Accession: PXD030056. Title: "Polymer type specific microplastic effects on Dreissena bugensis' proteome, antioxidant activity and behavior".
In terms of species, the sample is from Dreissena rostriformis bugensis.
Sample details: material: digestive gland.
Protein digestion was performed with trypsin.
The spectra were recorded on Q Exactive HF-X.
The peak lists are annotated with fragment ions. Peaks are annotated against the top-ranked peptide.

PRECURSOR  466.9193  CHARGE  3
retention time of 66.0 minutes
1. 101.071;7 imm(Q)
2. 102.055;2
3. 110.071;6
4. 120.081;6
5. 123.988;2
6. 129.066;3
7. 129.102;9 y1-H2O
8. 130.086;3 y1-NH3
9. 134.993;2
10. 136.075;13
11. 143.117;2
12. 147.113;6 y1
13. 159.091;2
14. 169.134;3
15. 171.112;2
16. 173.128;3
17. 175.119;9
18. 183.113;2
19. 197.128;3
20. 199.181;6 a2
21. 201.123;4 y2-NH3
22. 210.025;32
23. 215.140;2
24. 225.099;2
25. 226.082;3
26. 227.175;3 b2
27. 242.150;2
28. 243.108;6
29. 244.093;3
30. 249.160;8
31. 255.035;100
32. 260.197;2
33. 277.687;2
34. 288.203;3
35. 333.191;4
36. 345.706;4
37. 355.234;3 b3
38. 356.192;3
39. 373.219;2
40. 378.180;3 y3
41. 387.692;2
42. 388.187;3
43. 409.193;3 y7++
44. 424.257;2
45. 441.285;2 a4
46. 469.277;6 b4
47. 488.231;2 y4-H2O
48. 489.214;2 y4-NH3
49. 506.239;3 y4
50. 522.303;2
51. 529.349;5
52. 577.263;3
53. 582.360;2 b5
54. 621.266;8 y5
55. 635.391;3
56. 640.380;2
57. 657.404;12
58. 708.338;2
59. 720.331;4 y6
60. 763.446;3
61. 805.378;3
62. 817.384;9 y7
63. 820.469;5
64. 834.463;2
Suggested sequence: IIQNIPVDQC[+57.0215]AK
Estimated confidence: 99%
Also possible: none close
PTMs: carbamidomethylation on C10
Calculated mass: 1397.7337 Da
Backbone bonds with an ion: 9 of 11
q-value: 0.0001
Neutral mass: 1397.736 Da
Residues the ladder does not order: C10-A11